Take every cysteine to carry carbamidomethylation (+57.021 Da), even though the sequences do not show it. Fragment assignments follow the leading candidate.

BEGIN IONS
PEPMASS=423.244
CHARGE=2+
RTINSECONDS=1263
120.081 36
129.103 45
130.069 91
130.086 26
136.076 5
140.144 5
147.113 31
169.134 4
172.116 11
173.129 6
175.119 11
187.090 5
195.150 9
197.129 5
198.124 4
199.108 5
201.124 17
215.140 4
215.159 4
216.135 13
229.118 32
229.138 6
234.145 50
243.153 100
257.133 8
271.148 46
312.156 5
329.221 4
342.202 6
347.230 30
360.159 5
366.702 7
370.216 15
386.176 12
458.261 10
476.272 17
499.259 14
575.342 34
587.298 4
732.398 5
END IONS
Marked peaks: no ion series assigned
Interpretation: no peptide assigned
Precursor neutral mass: 844.473 Da

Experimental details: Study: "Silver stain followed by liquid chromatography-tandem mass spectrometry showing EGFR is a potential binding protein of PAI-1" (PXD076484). The biological material was derived from Homo sapiens. Enzymatic digestion was performed using trypsin. The instrument was Q Exactive Plus, and the fragmentation method was HCD.